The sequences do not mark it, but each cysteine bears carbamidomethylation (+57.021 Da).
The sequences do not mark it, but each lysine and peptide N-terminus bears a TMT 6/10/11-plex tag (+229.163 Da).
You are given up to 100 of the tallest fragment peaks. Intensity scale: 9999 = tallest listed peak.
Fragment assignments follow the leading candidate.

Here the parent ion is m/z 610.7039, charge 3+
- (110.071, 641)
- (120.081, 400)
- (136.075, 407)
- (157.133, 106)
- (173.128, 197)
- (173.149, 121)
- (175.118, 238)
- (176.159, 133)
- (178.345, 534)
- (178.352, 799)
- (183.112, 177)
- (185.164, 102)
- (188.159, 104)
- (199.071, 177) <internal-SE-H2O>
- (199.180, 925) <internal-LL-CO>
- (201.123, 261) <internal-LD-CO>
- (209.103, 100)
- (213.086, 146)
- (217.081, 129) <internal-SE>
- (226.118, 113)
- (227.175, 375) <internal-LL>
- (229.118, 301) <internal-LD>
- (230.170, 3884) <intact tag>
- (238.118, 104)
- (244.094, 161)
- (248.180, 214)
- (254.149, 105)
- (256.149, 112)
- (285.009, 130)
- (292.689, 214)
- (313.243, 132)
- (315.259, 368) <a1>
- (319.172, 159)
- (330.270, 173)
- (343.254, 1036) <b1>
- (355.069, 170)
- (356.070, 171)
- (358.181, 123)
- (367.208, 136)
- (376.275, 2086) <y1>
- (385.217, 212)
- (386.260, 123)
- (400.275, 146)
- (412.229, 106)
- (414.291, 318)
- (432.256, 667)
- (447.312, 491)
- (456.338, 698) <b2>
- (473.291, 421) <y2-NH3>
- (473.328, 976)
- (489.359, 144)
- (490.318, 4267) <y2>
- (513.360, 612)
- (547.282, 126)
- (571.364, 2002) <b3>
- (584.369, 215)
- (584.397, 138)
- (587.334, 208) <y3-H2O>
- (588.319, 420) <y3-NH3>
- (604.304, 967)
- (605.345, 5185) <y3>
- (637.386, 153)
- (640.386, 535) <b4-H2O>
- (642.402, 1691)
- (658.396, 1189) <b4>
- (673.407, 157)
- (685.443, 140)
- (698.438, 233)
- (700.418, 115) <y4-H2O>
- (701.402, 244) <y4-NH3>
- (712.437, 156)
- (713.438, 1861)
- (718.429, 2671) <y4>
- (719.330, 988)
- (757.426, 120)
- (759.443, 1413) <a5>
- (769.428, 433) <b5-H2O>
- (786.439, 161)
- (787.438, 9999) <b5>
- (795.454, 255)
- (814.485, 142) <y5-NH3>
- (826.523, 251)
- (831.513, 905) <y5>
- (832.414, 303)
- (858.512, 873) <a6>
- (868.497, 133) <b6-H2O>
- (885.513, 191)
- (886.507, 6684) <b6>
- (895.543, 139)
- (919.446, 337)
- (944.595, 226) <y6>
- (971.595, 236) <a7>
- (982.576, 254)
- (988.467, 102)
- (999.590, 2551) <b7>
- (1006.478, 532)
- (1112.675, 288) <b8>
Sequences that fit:
  ILDSEVLLIDNK: 0.99
Mods: only the fixed ones
Theoretical neutral mass: 1829.0916 Da
Precursor error: -0.9 ppm
Intensity explained: 72%
Observed mass: 1829.090 Da
Residues the ladder does not order: none

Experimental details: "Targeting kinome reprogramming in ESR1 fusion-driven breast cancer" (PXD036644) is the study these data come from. The study covers Homo sapiens and Mus musculus. Cryo-pulverized tumors lysed in 8M urea, LysC/trypsin digested, TMT11 labelled, high-pH RP fractionated (96 to 25 fractions); Fe-NTA phosphopeptide enrichment; Easy-nLC 1200 with Orbitrap Fusion Lumos, HCD. Digestion: trypsin. The peptide ions were fragmented by HCD.